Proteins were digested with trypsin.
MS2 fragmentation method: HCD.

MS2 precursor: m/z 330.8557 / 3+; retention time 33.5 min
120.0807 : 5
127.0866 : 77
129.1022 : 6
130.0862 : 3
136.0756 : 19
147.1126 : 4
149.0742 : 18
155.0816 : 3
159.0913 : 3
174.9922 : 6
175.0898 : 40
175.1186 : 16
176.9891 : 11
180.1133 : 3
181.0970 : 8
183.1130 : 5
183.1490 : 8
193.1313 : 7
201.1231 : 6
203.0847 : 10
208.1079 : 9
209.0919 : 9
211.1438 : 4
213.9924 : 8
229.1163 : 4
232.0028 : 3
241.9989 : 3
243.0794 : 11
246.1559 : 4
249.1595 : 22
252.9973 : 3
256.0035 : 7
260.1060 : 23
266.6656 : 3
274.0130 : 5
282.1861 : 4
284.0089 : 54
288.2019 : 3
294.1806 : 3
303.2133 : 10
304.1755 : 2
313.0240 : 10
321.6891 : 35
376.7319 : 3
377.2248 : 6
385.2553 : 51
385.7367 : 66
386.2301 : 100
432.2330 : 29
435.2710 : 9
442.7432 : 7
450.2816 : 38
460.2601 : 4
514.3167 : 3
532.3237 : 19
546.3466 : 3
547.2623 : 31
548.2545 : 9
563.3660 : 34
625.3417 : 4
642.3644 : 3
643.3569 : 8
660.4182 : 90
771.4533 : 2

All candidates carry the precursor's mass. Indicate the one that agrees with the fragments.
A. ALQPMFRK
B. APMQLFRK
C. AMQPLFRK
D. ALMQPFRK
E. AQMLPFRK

Choice C (AMQPLFRK). Matched fragment ions of the b and y series: 4 for A, 6 for B, 8 for C, 4 for D and 5 for E.

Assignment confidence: 99%
Annotated peaks: y1 = 147.1126, y2 = 303.2133, y3 = 450.2816, y4 = 563.3660, y4 2+ = 282.1861, y5 = 660.4182, y7 2+ = 460.2601, b2 = 203.0847, y1-H2O = 129.1022, y1-NH3 = 130.0862, y6-NH3 = 771.4533, y6-NH3 2+ = 386.2301, a2 = 175.0898, int(PLFR) = 514.3167, Imm-F = 120.0807